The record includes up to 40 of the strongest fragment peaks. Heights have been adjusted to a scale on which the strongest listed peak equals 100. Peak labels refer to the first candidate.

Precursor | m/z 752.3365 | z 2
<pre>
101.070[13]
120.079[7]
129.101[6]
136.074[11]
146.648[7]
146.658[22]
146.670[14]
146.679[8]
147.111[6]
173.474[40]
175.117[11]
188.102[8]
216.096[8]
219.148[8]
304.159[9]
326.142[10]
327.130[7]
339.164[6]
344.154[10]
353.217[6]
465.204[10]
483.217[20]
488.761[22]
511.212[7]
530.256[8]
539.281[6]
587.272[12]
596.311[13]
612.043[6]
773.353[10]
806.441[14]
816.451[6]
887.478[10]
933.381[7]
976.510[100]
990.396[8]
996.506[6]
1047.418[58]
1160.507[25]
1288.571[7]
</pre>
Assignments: 175.117 is y1 +R; 304.159 is y2 +E; 530.256 is y4 +PE; 587.272 is y5 +G; 773.353 is y6 +W; 933.381 is y7 +C[Carbamidomethyl]; 990.396 is y8 +G; 1047.418 is y9 +G; 1160.507 is y10 +L; 1288.571 is y11 +Q; 216.096 is b2 +NT; 344.154 is b3 +Q; 326.142 is b3-H2O; 327.130 is b3-NH3; 188.102 is a2; 101.070 is imm. Q
Matches:
1) NTQLGGC[Carbamidomethyl]WGPEER (confidence 0.99)
Theoretical neutral mass: 1502.6572 Da
Precursor mass error: +0.8 ppm
Explained intensity: 37%
Protein match: Galectin (ROHU_030603, A0A498LH57)
Protein positions: 304-316
Taxon: Labeo rohita

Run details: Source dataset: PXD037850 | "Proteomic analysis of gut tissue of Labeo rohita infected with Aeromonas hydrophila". Sample: Labeo rohita. Sample conditions: material: intestine tissue; treatment: vehicle (PBS injection); time: 48 hours post infection. The proteins had been digested by trypsin. These are HCD spectra acquired on Orbitrap Fusion.